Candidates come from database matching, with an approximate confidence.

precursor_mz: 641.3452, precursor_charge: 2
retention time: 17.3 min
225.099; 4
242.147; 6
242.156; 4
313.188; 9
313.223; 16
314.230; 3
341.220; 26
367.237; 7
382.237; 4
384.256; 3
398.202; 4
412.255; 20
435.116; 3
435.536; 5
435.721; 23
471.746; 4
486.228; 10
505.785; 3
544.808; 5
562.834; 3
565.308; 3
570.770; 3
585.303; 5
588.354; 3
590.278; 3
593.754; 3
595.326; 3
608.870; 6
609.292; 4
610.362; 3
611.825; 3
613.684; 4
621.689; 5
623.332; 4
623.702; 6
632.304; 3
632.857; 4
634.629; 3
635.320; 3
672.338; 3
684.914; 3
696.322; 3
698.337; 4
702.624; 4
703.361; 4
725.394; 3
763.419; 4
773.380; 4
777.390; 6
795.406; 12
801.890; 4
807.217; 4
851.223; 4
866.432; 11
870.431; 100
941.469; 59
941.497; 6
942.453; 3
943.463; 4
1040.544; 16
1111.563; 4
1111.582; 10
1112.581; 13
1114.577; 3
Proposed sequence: AVAVAPTSVHSSVG
Certainty: 0.99
PTMs: none | Precursor error: +2.6 ppm | Matched intensity: 61% | Bond coverage: 8 of 13 | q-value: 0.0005 | Taxon: Mus musculus | Order taken from the database: A1-V2, H10-G14
Marked peaks: y(5) = 486.228; y(6) = 585.303; y(7) = 672.338; y(8) = 773.380; y(9) = 870.431; y(9)^2 = 435.721; y(10) = 941.469; y(11) = 1040.544; y(12) = 1111.582; b(3) = 242.147; b(4) = 341.220; b(5) = 412.255; b(7) = 610.362; a(4) = 313.223; int HS = 225.099; y(12) iso1 = 1112.581

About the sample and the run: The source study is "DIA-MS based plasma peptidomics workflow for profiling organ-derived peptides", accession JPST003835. Taxon: Mus musculus. Sample details: material: liver; extract: endogenous peptide extract. Data were acquired on peptides that had not been treated with a protease. Spectra were acquired on timsTOF HT.